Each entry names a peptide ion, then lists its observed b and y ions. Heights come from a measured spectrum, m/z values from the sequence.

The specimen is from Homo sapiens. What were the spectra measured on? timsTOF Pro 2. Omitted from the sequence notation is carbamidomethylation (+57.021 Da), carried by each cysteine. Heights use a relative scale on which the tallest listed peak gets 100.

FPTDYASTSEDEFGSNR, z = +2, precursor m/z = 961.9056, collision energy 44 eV
433.215:61 = y4+
461.203:64 = b4+
580.284:100 = y5+
624.266:83 = b5+
695.304:60 = b6+
709.326:45 = y6+
782.336:57 = b7+
953.396:75 = y8+
970.415:31 = b9+
1040.428:53 = y9+
1214.485:16 = b11+
1228.508:54 = y11+
1299.545:88 = y12+
1678.683:8 = y15+

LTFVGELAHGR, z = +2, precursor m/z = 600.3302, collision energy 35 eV
362.207:27 = b3+
369.199:34 = y3+
440.236:38 = y4+
553.320:36 = y5+
682.363:31 = y6+
739.385:100 = y7+
838.453:30 = y8+
985.521:19 = y9+
1086.569:35 = y10+

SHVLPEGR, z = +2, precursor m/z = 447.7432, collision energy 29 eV
225.098:59 = b2+
324.167:47 = b3+
361.183:21 = y3+
437.251:51 = b4+
458.236:100 = y4+
571.320:69 = y5+
663.346:55 = b6+
670.388:56 = y6+